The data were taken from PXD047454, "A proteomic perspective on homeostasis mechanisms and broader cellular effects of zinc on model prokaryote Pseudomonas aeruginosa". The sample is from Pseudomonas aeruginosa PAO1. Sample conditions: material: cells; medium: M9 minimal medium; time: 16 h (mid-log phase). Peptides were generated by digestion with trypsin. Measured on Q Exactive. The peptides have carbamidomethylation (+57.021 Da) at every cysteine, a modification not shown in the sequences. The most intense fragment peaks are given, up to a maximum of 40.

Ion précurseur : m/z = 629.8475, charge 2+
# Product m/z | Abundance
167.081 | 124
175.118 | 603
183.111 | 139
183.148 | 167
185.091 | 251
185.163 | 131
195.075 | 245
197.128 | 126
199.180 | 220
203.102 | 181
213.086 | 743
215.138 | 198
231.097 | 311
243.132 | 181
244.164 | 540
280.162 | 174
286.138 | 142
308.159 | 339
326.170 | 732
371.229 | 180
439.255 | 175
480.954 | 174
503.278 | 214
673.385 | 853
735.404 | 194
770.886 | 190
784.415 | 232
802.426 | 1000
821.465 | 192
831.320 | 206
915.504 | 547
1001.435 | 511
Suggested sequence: ETLLEAVDQIK (firm, 99%)
Monoisotopic mass: 1257.6816 Da | Share of listed intensity explained: 57% | Cleavages seen: 5 of 10 | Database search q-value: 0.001 | Protein: UvrABC system protein B (uvrB, P72174) | Location: 253-263 | Stretches of unproven order: E1-T2, A6-V7, D8-K11
What each peak is:
802.43: y_7
673.39: y_6
213.09: b_2-H2O
326.17: b_3-H2O
915.50: y_8
231.10: b_2
784.42: y_7-H2O
503.28: y_4
215.14: TL internal
243.13: LE internal
203.10: a_2
371.23: y_3-NH3
439.26: b_4-H2O
286.14: AVD internal
197.13: TL-H2O internal